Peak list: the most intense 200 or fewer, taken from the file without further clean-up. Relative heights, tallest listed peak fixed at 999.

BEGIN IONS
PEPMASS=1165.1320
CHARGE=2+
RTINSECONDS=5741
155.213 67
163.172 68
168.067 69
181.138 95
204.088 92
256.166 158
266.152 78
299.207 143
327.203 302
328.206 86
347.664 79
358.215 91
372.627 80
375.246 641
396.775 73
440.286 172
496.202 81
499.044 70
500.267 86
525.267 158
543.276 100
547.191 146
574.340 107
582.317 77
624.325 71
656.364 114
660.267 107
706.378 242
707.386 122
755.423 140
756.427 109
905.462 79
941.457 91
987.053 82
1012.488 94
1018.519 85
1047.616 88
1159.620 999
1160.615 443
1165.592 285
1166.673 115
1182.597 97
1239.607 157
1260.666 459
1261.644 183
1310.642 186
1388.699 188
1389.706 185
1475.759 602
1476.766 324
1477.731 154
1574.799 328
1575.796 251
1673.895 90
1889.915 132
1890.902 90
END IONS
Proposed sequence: LAAAISEVVSQTPASTTQAGAPPR[Label:13C(6)]
Posterior probability: 0.99
Alternatives: nothing close
Formula: C93[13C]6H167N29O35 | Theoretical neutral mass: 2328.2381 Da | Bond coverage: 11 of 23 | From protein: Calpastatin (CAST, P20810) | Position in protein: 535-558 | Residues the ladder does not order: L1-A3, S6-E7, S10-Q11, P13-Q18, A19-A21
Fragment ions: 181.138: y1, 256.166: b3, 266.152: int(APP), 299.207: a4, 327.203: b4, 328.206: b4 iso1, 358.215: y3-NH3, 375.246: y3, 440.286: b5, 574.340: y6, 656.364: b7, 755.423: b8, 756.427: b8 iso1, 1159.620: y12, 1160.615: y12 iso1, 1260.666: y13, 1475.759: y15, 1476.766: y15 iso1, 1673.895: y17

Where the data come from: Biological source: Homo sapiens. Digest: trypsin. Spectra from Q Exactive, fragmentation method HCD.